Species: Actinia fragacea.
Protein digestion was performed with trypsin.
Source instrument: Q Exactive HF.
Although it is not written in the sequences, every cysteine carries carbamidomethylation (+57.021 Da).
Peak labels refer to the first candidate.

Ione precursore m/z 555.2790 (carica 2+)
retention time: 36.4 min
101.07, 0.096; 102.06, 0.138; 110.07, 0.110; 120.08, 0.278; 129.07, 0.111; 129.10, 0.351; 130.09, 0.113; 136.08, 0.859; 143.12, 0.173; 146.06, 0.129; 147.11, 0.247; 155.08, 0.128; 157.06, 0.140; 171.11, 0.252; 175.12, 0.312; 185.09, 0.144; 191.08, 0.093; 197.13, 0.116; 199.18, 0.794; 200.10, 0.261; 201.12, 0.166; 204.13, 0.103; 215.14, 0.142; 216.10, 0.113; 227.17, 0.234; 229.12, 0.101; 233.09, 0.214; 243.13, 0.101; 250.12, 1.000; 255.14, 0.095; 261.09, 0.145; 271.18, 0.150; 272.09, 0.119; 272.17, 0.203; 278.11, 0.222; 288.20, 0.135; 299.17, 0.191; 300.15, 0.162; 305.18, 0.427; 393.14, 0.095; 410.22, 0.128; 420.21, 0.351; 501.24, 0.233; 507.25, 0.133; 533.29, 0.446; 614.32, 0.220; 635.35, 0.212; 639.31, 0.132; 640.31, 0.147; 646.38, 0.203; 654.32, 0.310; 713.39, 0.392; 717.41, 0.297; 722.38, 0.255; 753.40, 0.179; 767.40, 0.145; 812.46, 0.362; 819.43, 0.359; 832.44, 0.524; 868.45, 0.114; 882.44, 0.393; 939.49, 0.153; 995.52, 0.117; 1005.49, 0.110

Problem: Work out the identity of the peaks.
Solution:
  129.10 y1-H2O
  130.09 y1-NH3
  136.08 imm(Y)
  147.11 y1
  204.13 y2
  250.12 a2
  261.09 b2-NH3
  278.11 b2
  300.15 internal DAI
  305.18 y3
  393.14 b3
  420.21 y4
  533.29 y5
  646.38 y6
  717.41 y7
  832.44 y8

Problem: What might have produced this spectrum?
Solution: {"NYDAIIDTGK": "very strong, 99%"}
Apparently also in the isolation window: AGAVVVLPNDR, 2+, precursor 555.82. Ions: b2 129.07, y1 175.12, b3 200.10, b4 299.17, y4 501.24, y5 614.32, y6 713.39, y7 812.46